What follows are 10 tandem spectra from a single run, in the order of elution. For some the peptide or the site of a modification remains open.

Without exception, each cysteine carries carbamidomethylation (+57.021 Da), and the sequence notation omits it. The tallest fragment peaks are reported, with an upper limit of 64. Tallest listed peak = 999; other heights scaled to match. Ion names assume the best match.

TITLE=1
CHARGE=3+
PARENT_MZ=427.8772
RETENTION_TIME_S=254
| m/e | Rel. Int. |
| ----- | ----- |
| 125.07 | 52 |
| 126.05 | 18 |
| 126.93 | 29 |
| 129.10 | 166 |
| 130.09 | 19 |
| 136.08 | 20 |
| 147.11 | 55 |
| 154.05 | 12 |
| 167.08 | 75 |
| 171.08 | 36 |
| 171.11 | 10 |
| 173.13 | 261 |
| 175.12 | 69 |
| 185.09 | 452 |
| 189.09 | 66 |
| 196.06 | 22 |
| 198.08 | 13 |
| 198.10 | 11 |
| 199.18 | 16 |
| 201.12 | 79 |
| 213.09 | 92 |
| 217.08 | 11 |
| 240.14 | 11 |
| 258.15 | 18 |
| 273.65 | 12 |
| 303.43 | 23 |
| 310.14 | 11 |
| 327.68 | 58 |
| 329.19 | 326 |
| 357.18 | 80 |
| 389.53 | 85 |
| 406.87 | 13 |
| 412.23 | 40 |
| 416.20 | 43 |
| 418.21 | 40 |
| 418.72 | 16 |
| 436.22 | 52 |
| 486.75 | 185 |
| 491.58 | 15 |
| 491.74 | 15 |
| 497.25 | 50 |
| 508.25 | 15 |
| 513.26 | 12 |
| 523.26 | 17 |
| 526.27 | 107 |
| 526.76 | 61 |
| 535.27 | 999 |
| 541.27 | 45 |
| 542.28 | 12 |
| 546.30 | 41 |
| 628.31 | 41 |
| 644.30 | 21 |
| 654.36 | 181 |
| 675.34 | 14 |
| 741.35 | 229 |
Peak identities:
175.12: y1
329.19: y3
628.31: y6
436.22: y8(2+)
486.75: y9(2+)
535.27: y10(2+)
357.18: y10(3+)
389.53: y11(3+)
213.09: b2
310.14: b3
526.27: y10-H2O(2+)
526.76: y10-NH3(2+)
185.09: a2
171.08: internal TS-H2O
189.09: internal TS
Hits: {"DPPTSRPSDGPR": 0.85, "something unlisted": 0.15}
Measured neutral mass: 1280.610 Da

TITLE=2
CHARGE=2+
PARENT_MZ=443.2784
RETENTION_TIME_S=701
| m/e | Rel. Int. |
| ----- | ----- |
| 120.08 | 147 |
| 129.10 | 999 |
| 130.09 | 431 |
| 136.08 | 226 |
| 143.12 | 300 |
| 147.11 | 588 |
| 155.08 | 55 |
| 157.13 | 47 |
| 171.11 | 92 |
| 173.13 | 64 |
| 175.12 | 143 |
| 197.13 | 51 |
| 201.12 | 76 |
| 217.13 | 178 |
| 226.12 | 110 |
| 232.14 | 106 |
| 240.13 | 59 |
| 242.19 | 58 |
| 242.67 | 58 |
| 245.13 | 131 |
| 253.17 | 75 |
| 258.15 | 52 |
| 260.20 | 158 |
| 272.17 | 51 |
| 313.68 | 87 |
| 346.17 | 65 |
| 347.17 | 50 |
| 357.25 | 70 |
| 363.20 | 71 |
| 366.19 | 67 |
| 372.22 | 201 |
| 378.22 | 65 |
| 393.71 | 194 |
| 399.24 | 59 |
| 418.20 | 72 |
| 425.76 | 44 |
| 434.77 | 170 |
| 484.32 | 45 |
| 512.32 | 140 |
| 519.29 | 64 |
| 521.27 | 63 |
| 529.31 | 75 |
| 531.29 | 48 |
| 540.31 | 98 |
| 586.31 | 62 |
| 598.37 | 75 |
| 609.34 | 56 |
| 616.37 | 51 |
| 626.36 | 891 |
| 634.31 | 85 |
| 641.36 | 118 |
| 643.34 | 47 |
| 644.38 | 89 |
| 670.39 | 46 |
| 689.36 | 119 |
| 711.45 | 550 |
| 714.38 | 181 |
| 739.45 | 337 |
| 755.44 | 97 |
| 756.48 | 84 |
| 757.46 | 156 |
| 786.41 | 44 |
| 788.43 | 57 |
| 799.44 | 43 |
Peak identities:
175.12: y1
531.29: y4
644.38: y5
757.46: y6
242.19: b2
484.32: b4
242.67: b4(2+)
598.37: b5
711.45: b6
626.36: y5-H2O
313.68: y5-H2O(2+)
739.45: y6-H2O
434.77: precursor-NH3(2+)
Hits: {"KLIENIR": 0.70, "something unlisted": 0.30}
Measured neutral mass: 884.542 Da

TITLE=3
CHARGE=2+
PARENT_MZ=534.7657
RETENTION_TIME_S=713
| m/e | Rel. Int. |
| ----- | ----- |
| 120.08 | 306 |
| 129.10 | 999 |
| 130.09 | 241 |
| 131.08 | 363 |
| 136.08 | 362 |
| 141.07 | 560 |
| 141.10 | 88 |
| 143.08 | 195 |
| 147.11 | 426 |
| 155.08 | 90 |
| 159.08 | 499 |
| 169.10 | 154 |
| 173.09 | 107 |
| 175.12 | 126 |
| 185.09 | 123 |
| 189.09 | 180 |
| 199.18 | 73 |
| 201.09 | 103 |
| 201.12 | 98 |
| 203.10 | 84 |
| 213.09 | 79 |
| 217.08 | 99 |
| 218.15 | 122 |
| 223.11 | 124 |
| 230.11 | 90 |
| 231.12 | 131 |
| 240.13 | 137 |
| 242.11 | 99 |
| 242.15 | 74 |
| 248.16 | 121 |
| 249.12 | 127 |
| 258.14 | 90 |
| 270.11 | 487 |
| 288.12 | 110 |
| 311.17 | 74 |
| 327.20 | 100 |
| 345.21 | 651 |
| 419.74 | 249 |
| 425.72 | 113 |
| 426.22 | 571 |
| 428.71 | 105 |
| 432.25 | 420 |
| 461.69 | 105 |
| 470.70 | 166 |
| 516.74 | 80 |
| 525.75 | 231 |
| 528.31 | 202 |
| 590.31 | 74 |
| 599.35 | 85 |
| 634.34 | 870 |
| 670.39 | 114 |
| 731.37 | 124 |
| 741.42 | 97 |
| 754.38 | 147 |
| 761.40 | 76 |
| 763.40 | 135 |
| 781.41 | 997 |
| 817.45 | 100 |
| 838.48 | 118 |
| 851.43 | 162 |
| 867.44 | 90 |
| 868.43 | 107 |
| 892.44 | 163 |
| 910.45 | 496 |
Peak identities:
147.11: y1
248.16: y2
345.21: y3
432.25: y4
634.34: y6
781.41: y7
910.45: y8
159.08: b2
288.12: b3
129.10: y1-H2O
130.09: y1-NH3
327.20: y3-H2O
258.14: y5-H2O(2+)
763.40: y7-H2O
892.44: y8-H2O
141.07: b2-H2O
270.11: b3-H2O
131.08: a2
185.09: internal SP
189.09: internal TS
203.10: internal TT
249.12: internal FT
120.08: imm F
Hits: {"GTEFTTSPTK": 0.99}
Measured neutral mass: 1067.517 Da

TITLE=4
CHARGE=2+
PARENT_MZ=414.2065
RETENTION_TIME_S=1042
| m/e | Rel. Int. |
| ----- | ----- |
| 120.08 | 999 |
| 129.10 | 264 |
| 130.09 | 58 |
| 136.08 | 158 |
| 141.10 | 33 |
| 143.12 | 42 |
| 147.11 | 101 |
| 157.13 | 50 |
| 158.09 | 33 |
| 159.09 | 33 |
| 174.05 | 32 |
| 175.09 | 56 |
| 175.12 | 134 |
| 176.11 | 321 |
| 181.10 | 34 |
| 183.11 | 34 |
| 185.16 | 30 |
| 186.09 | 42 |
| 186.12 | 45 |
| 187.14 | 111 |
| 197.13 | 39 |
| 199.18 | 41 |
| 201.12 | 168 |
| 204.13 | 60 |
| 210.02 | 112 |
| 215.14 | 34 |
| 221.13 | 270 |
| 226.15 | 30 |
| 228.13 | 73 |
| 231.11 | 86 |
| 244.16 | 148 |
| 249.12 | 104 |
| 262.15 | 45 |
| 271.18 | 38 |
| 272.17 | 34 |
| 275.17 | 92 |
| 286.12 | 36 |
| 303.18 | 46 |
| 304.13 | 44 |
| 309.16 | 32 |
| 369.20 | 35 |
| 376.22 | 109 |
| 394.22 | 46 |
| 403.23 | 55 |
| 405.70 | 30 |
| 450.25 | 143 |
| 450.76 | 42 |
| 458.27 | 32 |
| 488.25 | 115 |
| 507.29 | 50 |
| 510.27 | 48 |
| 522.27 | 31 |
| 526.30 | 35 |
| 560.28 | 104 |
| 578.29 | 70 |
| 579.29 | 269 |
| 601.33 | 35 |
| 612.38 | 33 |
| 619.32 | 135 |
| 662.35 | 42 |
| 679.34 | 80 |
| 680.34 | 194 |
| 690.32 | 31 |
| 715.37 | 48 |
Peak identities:
175.12: y1
303.18: y3
450.25: y4
579.29: y5
680.34: y6
249.12: b2
158.09: y1-NH3
231.11: b2-H2O
221.13: a2
120.08: imm F
Hits: {"FTEFAGR": 0.80, "something unlisted": 0.20}
Measured neutral mass: 826.398 Da

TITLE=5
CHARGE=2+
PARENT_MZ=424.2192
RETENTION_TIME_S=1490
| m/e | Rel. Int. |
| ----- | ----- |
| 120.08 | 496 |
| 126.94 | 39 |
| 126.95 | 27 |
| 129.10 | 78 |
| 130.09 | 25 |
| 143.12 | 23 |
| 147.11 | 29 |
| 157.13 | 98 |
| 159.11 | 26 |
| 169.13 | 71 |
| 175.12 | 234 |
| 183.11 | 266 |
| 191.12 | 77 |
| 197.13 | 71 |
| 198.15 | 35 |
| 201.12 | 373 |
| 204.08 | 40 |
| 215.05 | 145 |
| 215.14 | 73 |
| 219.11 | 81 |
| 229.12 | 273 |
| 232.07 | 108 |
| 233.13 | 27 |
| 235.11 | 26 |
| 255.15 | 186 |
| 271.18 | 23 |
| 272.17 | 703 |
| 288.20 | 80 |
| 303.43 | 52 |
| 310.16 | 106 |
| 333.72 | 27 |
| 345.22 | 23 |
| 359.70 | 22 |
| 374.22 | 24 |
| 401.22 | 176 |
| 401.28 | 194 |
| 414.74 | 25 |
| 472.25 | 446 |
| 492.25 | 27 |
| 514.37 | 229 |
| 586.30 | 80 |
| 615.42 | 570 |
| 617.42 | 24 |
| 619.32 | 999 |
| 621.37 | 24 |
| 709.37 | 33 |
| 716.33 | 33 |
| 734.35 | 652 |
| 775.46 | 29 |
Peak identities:
175.12: y1
272.17: y2
401.22: y3
472.25: y4
619.32: y5
310.16: y5(2+)
734.35: y6
229.12: b2
255.15: y2-NH3
716.33: y6-H2O
201.12: a2
191.12: internal FA-CO
219.11: internal FA
120.08: imm F
Hits: {"LDFAEPR": 0.95}
Measured neutral mass: 846.424 Da

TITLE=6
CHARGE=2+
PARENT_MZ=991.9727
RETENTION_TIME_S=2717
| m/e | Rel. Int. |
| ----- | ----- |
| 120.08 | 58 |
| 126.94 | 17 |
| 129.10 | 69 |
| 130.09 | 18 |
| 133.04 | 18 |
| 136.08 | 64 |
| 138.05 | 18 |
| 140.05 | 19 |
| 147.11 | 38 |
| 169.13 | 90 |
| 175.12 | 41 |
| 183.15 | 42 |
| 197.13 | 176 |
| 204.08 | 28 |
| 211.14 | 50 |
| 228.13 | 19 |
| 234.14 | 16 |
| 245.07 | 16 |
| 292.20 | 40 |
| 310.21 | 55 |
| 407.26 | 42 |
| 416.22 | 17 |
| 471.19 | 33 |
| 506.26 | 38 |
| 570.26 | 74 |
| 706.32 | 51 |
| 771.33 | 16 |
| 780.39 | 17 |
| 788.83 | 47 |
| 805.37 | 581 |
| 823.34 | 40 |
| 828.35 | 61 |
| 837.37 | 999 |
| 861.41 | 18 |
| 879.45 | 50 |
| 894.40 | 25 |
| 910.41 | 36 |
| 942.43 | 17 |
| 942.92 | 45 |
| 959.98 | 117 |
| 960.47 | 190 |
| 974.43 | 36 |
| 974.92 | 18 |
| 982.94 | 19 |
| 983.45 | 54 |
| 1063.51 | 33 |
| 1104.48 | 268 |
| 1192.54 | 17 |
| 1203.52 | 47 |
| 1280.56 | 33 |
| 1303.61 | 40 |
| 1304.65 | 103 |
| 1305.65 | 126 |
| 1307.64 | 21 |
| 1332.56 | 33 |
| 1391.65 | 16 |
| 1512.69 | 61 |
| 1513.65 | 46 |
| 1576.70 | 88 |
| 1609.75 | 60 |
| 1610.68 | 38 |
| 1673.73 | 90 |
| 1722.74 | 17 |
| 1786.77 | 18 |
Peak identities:
1104.48: y10
1576.70: y14
788.83: y14(2+)
1673.73: y15
837.37: y15(2+)
942.43: y17(2+)
197.13: b2
310.21: b3
407.26: b4
780.39: b7
879.45: b8
245.07: y2-H2O
805.37: y15-CH4SO(2+)
828.35: y15-H2O(2+)
292.20: b3-H2O
169.13: a2
983.45: precursor-NH3(2+)
183.15: internal PL-CO
211.14: internal PL
471.19: internal PPM[+15.9949]E
570.26: internal PPM[+15.9949]EV
Hits: {"VPLPPM[+15.9949]EVPLSGTRDDED": 0.85, "something unlisted": 0.15}
Measured neutral mass: 1981.931 Da

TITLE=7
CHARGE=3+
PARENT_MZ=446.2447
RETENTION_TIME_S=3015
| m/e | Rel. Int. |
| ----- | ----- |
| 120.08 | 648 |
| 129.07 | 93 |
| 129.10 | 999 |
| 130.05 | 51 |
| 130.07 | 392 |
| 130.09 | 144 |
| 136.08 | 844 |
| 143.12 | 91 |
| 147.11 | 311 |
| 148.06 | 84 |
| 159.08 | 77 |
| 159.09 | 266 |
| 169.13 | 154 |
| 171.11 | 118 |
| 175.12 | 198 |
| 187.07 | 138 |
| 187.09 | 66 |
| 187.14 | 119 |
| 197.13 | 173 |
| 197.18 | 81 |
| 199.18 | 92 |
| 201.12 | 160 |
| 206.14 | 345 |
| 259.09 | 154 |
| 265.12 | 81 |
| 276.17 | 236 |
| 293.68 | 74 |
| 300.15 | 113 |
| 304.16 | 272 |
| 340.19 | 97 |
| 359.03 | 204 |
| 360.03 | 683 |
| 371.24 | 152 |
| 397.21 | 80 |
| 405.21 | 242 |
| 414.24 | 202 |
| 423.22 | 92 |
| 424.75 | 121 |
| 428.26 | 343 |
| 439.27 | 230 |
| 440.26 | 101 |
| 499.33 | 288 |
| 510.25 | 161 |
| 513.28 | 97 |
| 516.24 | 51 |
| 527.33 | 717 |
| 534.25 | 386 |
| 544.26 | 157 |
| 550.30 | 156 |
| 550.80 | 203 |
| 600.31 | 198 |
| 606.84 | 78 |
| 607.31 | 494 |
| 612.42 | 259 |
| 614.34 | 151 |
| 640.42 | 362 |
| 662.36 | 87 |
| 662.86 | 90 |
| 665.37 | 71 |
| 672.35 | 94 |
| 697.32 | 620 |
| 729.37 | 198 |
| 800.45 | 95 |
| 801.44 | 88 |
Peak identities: no ion series assigned
Hits: no peptide assigned
Measured neutral mass: 1335.712 Da

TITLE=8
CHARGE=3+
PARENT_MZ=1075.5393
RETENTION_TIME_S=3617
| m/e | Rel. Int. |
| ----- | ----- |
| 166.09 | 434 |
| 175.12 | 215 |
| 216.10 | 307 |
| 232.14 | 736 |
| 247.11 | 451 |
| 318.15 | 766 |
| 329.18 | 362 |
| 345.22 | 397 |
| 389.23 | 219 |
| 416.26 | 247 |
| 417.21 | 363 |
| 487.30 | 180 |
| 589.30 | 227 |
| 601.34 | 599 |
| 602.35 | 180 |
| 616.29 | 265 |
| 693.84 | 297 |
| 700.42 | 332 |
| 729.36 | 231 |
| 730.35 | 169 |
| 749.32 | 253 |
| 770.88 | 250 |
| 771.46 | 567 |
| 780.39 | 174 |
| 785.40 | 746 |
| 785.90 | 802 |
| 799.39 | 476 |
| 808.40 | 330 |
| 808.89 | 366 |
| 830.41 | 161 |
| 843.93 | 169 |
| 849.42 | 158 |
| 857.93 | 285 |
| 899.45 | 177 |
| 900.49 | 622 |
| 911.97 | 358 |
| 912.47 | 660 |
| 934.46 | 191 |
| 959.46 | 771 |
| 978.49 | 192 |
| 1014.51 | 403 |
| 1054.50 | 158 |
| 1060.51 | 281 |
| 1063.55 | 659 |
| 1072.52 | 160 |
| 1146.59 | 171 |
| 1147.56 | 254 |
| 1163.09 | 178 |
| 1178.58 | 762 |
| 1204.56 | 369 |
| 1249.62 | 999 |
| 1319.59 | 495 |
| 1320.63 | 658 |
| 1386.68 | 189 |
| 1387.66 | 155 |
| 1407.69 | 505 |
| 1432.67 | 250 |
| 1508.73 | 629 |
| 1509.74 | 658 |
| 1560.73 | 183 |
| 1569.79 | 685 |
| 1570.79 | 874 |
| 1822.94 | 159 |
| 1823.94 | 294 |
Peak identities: no ion series assigned
Hits: no reliable match
Measured neutral mass: 3223.596 Da

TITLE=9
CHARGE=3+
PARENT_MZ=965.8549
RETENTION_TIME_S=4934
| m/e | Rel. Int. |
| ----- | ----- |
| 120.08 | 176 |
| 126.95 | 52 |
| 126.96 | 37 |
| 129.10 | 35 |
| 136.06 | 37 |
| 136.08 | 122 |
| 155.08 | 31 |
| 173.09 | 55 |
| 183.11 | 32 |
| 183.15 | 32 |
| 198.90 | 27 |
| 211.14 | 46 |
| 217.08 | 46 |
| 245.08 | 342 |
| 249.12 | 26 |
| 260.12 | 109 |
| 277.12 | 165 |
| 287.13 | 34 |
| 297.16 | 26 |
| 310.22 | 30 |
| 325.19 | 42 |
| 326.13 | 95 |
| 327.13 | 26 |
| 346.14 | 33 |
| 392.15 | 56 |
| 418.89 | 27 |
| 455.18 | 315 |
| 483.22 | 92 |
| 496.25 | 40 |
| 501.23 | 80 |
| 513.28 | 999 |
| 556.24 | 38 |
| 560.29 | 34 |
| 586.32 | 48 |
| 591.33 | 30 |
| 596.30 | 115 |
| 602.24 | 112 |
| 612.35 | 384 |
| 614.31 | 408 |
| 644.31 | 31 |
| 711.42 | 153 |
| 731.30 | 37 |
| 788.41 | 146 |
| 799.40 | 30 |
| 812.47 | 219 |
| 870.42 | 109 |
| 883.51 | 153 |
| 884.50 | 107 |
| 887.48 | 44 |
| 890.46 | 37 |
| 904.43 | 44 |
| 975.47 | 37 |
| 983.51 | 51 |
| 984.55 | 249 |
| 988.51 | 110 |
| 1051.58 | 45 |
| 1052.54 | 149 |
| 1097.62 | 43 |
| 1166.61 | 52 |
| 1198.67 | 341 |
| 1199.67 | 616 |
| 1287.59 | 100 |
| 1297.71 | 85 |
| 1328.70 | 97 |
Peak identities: no ion series assigned
Hits: no reliable match
Measured neutral mass: 2894.543 Da

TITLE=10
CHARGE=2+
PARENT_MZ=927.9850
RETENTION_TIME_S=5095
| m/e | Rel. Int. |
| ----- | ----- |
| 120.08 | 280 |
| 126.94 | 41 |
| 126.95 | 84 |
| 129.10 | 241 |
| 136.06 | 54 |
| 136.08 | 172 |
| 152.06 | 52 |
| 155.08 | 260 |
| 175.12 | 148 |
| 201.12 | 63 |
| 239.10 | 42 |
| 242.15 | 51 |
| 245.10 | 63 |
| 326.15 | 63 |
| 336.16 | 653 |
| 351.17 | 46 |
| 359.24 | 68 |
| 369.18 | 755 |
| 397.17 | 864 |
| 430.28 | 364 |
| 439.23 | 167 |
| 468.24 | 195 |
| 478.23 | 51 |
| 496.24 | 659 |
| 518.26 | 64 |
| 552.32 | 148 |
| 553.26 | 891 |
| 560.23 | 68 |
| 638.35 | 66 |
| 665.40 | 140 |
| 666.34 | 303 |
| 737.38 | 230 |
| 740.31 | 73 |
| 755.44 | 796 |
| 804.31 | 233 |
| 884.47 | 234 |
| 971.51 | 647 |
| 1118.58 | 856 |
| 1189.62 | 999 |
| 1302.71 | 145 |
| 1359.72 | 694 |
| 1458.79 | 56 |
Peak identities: no ion series assigned
Hits: unknown
Measured neutral mass: 1853.955 Da

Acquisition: Organism(s): Stylophora pistillata. The study asks how two pocilloporid corals, Stylophora pistillata and Pocillopora damicornis, adjust their proteomes to ocean acidification. Colonies were kept for about two months in seawater at control (~480 ppm), moderate (~940 ppm) or high (~2800 ppm) pCO2, and whole-body tissue was analysed by label-free quantitative proteomics with three or more replicates per species and treatment. The sample: material: whole body tissue; treatment: seawater pCO2 ~940 ppm; time: 62 days; medium: seawater at 28 C; method: Q Exactive HF, label-free. Protease: trypsin. Fragmentation used: HCD.